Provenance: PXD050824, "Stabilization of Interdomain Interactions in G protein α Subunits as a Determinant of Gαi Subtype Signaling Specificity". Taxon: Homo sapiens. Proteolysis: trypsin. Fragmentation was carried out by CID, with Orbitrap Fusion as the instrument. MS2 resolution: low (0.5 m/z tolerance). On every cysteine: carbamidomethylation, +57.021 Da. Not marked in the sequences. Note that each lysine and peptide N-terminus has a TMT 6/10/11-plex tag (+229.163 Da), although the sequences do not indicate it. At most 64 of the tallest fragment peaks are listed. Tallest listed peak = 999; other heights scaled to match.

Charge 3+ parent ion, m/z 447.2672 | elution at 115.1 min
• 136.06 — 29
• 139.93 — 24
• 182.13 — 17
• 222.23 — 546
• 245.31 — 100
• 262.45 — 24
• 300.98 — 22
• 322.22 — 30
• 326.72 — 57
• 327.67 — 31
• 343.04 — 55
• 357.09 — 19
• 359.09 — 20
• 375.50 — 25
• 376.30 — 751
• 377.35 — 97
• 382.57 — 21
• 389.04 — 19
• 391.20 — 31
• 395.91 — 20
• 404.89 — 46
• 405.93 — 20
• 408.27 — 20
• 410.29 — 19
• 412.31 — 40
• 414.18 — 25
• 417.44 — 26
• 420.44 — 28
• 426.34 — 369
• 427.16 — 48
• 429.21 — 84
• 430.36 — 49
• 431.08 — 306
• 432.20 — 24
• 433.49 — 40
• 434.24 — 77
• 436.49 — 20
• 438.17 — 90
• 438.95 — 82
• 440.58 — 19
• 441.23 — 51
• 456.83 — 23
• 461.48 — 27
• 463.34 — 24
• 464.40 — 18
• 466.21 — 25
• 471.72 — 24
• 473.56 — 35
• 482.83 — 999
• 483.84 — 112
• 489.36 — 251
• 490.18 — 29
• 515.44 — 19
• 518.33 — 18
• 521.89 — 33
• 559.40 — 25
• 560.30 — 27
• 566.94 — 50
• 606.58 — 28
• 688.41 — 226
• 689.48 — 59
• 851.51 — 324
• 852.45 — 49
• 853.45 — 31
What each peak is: 482.83: b6(2+); 376.30: y1; 426.34: b5(2+); 851.51: b5; 489.36: y2; 688.41: b4; 245.31: y2(2+); 377.35: y1 M+1; 689.48: b4 M+1; 326.72: y3(2+); 852.45: b5 M+1; 412.31: b2-18; 136.06: Y immonium; 490.18: y2 M+1; 559.40: b3
Potential peptides:
#1 SIEEYLK (confidence 95%)
PTMs: only the fixed ones; Backbone bonds with an ion: 4 of 6; Protein: Ras GTPase-activating protein nGAP (RASAL2, Q9UJF2); Residues: 377-383; Measured neutral mass: 1338.780 Da